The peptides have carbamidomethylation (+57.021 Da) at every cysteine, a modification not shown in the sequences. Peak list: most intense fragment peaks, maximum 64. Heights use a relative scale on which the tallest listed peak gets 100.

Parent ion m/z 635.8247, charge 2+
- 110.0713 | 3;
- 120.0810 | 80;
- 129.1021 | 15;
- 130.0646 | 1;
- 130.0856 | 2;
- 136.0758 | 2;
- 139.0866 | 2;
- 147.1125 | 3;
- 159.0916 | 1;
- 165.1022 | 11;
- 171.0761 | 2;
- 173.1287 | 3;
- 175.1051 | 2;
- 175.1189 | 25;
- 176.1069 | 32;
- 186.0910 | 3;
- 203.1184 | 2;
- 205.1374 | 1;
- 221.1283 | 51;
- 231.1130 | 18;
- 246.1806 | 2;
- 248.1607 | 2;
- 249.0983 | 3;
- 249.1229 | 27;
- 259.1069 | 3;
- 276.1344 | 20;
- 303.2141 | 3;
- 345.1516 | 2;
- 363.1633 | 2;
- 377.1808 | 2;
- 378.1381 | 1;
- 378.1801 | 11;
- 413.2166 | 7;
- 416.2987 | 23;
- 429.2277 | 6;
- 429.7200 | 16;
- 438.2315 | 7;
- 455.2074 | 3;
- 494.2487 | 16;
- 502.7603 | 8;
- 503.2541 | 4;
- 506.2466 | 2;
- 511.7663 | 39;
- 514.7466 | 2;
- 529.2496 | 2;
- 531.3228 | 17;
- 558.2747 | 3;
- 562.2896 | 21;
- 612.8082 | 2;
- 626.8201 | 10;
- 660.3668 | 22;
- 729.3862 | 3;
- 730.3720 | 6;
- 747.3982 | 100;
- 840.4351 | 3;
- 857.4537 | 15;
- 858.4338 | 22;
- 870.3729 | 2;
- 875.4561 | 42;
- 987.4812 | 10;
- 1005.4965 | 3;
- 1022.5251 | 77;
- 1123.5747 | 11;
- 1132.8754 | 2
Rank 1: FTFQSEDLKR
Match probability: 0.99
Precursor mass error: -0.4 ppm
Backbone bonds with an ion: 9 of 9
Protein's organism: Homo sapiens
Observed mass: 1269.635 Da
Labelled peaks: 120.08 = imm(F) | 175.12 = y1 | 221.13 = a2 | 231.11 = b2-H2O | 249.12 = b2 | 276.13 = int FQ | 303.21 = y2 | 363.16 = int FQS | 377.18 = int TFQ | 378.18 = b3-H2O | 416.30 = y3 | 429.23 = y7-H2O(2+) | 429.72 = y7-NH3(2+) | 438.23 = y7(2+) | 502.76 = y8-H2O(2+) | 503.25 = y8-NH3(2+) | 511.77 = y8(2+) | 531.32 = y4 | 562.29 = y9(2+) | 626.82 = parent-H2O(2+) | 660.37 = y5 | 729.39 = y6-H2O | 730.37 = y6-NH3 | 747.40 = y6 | 857.45 = y7-H2O | 858.43 = y7-NH3 | 875.46 = y7 | 1005.50 = y8-NH3 | 1022.53 = y8 | 1123.57 = y9

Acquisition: Origin (species): Homo sapiens. Tandem mass spectra were obtained by HCD.